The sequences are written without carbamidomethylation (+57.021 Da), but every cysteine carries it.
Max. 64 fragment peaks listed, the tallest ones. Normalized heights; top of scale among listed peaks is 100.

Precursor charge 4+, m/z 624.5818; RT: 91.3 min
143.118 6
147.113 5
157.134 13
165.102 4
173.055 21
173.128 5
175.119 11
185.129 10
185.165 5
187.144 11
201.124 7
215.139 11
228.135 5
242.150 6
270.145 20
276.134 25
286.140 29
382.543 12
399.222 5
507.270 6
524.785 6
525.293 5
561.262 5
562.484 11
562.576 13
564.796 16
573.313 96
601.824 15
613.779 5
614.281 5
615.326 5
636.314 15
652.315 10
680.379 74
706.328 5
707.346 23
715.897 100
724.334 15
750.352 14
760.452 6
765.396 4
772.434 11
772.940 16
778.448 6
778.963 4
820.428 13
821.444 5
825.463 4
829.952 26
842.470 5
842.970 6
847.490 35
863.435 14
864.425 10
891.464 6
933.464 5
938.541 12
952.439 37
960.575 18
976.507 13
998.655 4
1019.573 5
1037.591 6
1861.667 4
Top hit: FQIGDYLDIAITPPNRAPPPSGR
Estimated confidence: probable
Close rivals: none
PTMs: none
Formula: C113H175N31O33
Theoretical neutral mass: 2494.2969 Da
Mass error: +0.5 ppm
Protein: Histone deacetylase complex subunit SAP18 (SAP18, O00422)
Protein positions: 127-149
Protein's organism: Homo sapiens
Fragment matches: 175.119: y1+, 524.785: y10++, 573.313: y11++, 382.543: y11+++, 680.379: y13++, 715.897: y14++, 772.434: y15++, 829.952: y16++, 276.134: b2+, 561.262: b5+, 724.334: b6+, 952.439: b8+, 564.796: y11-NH3++, 615.326: y12-NH3++, 821.444: y16-NH3++, 157.134: IA-CO internal, 173.055: GD internal, 185.129: IA internal, 187.144: IT-CO internal, 215.139: IT internal, 242.150: QI internal, 286.140: IGD internal, 772.940: y15++ isotope

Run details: The sample is from Homo sapiens. Sample conditions: strain: NB4; material: cells; medium: RPMI-1640; method: label-free nanoLC-MS/MS, Q Exactive, Top10 HCD. Proteolysis was carried out with trypsin. Fragmentation method: HCD.